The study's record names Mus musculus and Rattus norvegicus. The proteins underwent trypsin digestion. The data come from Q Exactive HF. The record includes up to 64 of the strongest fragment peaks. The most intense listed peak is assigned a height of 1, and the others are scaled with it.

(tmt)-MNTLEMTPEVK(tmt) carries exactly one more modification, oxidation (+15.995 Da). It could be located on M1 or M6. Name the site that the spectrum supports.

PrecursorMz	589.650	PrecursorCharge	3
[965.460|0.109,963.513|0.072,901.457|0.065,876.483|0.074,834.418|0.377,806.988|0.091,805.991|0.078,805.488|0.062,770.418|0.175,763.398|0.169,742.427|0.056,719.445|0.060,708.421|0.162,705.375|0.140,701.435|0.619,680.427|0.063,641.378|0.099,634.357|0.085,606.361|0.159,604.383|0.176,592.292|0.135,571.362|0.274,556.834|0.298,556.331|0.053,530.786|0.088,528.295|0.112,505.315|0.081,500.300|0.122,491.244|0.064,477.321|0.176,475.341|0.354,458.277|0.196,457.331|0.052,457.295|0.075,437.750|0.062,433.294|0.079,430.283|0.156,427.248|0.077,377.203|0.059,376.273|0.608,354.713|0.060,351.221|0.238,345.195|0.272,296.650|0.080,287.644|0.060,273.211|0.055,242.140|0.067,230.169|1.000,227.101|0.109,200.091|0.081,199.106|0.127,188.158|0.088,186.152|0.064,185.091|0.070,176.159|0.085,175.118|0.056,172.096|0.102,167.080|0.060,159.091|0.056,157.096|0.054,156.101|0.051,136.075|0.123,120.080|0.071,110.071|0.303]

Agreement with b3+ at 592.292, b4+ at 705.375 and b5+ at 834.418 is found for M1 but not for M6. The peptide is (tmt)-M(ox)NTLEMTPEVK(tmt); the site is M1.

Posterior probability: 99%
Peak annotations: 230.169: intact tag, 351.221: y4++, 376.273: y1+, 377.203: b1+, 427.248: b2-CH4SO+, 457.331: y2-H2O+, 475.341: y2+, 491.244: b2+, 528.295: b3-CH4SO+, 592.292: b3+, 604.383: y3+, 641.378: b4-CH4SO+, 701.435: y4+, 705.375: b4+, 770.418: b5-CH4SO+, 834.418: b5+, 901.457: b6-CH4SO+, 965.460: b6+
Probable second peptide in the scan: (tmt)-DLLHPSLEEEK(tmt)/3 at m/z 590.00, with 458.277: b2+, 505.315: y2+, 571.362: b3+, 634.357: y3+, 708.421: b4+, 763.398: y4+, 876.483: y5+, 963.513: y6+